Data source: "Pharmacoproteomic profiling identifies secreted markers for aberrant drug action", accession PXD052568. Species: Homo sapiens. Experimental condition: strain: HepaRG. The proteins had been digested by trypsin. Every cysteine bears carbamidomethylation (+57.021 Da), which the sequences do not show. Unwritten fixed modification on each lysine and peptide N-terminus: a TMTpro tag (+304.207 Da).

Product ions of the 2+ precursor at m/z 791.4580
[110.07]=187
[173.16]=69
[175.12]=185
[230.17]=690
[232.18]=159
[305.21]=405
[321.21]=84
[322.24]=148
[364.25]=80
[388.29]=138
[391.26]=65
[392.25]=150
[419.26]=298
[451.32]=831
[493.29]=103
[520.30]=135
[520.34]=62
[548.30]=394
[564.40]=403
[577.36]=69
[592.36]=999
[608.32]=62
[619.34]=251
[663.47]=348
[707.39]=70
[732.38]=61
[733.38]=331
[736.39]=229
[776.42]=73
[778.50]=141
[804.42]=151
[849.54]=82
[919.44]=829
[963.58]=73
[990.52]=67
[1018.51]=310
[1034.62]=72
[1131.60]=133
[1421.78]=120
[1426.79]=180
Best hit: NEANADVLK
Match probability: 0.99
Next best: none in contention
Formula: C56[13C]14H118N14[15N]4O22 | Monoisotopic mass: 1580.9019 Da | Error: -0.3 ppm | Explained intensity: 58% | Bond coverage: 8 of 8 | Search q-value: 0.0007 | Taxon: Homo sapiens | Observed mass: 1580.901 Da | Order not shown by the fragments: none
Annotation: 305.21 = intact tag | 391.26 = a1 | 419.26 = b1 | 451.32 = y1 | 520.30 = a2 | 548.30 = b2 | 564.40 = y2 | 619.34 = b3 | 663.47 = y3 | 733.38 = b4 | 776.42 = a5 | 778.50 = y4 | 804.42 = b5 | 849.54 = y5 | 919.44 = b6 | 963.58 = y6 | 990.52 = a7 | 1018.51 = b7 | 1034.62 = y7 | 1131.60 = b8